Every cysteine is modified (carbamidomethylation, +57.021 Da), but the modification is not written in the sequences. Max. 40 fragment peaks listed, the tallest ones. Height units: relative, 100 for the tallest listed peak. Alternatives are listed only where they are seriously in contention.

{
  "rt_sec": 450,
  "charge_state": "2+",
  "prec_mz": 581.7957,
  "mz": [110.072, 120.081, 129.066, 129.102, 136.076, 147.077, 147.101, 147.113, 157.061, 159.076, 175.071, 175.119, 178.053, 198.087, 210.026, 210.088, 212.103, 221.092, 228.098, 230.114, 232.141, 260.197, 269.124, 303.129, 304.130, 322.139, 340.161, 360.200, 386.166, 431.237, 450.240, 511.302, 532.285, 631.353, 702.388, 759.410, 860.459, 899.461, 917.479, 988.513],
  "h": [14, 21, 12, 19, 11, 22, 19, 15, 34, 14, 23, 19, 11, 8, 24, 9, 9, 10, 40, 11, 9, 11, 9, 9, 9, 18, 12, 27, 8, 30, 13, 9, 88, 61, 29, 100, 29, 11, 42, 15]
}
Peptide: SSAGTGAVTAGAGR (near certain)
Elemental formula: C45H79N17O19
Calculated mass: 1161.5738 Da
Mass error: +2.6 ppm
Share of listed intensity explained: 73%
Taxon: Chlamydomonas reinhardtii
Neutral mass: 1161.577 Da
Order taken from the database: G11-A12
Peak labels: 129.066 is internal AG, 147.077 is a2+, 157.061 is b2-H2O+, 159.076 is internal SA, 175.071 is b2+, 175.119 is y1+, 212.103 is internal AGT-H2O, 228.098 is b3-H2O+, 230.114 is internal AGT, 232.141 is y2+, 303.129 is b4+, 360.200 is y4+, 386.166 is b5-H2O+, 431.237 is y5+, 450.240 is y11-H2O++, 532.285 is y6+, 631.353 is y7+, 702.388 is y8+, 759.410 is y9+, 860.459 is y10+, 917.479 is y11+, 988.513 is y12+

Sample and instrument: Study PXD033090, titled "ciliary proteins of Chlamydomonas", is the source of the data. The origin of the sample is Chlamydomonas reinhardtii. The study asks how different transition zone proteins control the protein composition of cilia in Chlamydomonas reinhardtii. Cilia were isolated from wild type and three transition zone mutants (tctn1, cep290, nphp4) and profiled by label-free proteomics. Sample conditions: strain: 21gr (CC-1690, mt+); genotype: wild type; material: cilia. Protease used: trypsin. Fragmentation by HCD; spectra measured on Q Exactive HF.